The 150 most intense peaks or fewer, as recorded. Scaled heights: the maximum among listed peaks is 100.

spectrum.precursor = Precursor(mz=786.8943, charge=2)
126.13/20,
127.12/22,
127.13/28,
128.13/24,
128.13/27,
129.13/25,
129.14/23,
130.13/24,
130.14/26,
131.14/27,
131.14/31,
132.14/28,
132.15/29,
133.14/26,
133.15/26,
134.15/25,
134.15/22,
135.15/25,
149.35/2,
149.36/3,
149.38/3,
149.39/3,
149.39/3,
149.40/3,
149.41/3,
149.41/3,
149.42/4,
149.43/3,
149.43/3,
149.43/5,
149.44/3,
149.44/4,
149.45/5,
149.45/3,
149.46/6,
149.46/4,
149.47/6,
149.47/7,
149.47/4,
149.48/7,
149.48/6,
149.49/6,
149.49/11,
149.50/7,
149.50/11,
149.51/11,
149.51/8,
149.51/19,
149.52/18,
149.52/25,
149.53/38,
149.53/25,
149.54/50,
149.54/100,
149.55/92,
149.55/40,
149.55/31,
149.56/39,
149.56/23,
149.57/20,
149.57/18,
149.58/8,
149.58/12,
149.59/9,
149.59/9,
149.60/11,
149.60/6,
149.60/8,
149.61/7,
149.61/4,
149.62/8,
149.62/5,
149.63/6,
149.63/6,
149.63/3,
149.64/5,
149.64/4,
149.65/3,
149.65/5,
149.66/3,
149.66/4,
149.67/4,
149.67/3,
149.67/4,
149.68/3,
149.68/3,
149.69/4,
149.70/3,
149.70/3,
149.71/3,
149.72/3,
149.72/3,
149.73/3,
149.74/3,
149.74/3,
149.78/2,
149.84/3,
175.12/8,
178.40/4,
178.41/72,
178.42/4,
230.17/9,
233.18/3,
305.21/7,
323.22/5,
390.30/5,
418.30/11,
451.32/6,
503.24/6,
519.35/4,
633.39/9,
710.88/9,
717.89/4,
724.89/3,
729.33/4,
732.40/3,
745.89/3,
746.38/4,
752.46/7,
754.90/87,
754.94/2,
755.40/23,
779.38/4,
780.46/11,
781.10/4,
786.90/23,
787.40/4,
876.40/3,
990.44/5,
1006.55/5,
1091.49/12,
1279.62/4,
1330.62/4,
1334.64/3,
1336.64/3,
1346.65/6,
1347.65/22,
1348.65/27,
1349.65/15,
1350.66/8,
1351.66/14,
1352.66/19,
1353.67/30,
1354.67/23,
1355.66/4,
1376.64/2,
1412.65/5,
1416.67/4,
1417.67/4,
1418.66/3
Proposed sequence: (+304.21)-LTNFPEMM(+15.99)NR (confidence 0.55); (+304.21)-LTNFPEM(+15.99)MNR (confidence 0.30)
The site of the modification is ambiguous.
Protein: COP9 signalosome complex subunit 2 (COPS2, P61201) | Location: 82-91 | Measured neutral mass: 1571.774 Da
Fragment assignments (first sequence): 175.12 [y1] | 418.30 [b1] | 519.35 [b2] | 633.39 [b3] | 780.46 [b4] | 1006.55 [b6] | 503.24 [y4-CH4SO] | 729.33 [y6-CH4SO] | 876.40 [y7-CH4SO] | 990.44 [y8-CH4SO] | 1091.49 [y9-CH4SO] | 390.30 [a1] | 752.46 [a4] | 754.90 [precursor-CH4SO++] | 786.90 [precursor++] | 305.21 [intact tag] | 126.13 [reporter ion] | 127.12 [reporter ion] | 127.13 [reporter ion] | 128.13 [reporter ion] | 128.13 [reporter ion] | 129.13 [reporter ion] | 129.14 [reporter ion] | 130.13 [reporter ion] | 130.14 [reporter ion] | 131.14 [reporter ion] | 131.14 [reporter ion] | 132.14 [reporter ion] | 132.15 [reporter ion] | 133.14 [reporter ion] | 133.15 [reporter ion] | 134.15 [reporter ion] | 134.15 [reporter ion] | 135.15 [reporter ion] | 755.40 [precursor-CH4SO++ iso1] | 787.40 [precursor++ iso1]

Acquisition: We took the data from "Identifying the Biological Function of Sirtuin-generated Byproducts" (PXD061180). Derived from Homo sapiens. Experimental condition: strain: HCT116; material: cell lysate; extract: soluble fraction after 48-58 °C heat gradient; multiplexed treatments: water control, O-acetyl-ADP-ribose, ADP-ribose, nicotinamide, NAD, AMP (1 mM each). Enzymatic digestion was performed using trypsin. Precursors were fragmented using HCD; instrument: Orbitrap Fusion Lumos.